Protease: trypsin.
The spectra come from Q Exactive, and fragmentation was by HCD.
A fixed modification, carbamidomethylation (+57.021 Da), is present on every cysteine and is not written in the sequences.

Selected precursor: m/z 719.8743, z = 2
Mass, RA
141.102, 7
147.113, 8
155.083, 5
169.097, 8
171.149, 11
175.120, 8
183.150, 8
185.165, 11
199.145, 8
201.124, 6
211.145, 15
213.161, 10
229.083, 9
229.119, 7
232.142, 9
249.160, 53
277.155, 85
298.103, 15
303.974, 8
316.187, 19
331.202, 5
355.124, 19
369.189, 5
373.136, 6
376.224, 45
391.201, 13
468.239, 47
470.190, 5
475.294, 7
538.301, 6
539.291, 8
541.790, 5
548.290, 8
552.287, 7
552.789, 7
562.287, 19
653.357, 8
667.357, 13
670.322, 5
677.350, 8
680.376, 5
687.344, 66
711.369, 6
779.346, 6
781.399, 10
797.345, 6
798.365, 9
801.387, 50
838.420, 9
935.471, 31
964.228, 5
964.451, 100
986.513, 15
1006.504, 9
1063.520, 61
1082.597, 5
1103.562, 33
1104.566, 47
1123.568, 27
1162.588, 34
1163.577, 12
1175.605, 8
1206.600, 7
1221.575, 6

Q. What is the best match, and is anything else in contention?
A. {"YLVVYNPSEQAR": "90%"}

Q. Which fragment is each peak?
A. 964.451 = y8, 277.155 = b2, 687.344 = y6, 1063.520 = y9, 249.160 = a2, 801.387 = y7, 376.224 = b3, 1162.588 = y10, 171.149 = VV-CO internal, 185.165 = LV-CO internal, 213.161 = LV internal, 199.145 = VV internal, 175.120 = y1, 475.294 = b4, 670.322 = y6-NH3

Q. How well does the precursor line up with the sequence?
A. The mass error is +6.1 ppm, as the calculated m/z is 719.8699.

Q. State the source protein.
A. Alpha-mannosidase (MAN2A1, F1N7T2), residues 650 to 661.

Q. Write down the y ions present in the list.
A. y1, y6, y7, y8, y9 and y10.

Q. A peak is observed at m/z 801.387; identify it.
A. m/z 801.387 is y7: the last 7 residues (NPSEQAR), charge 1+.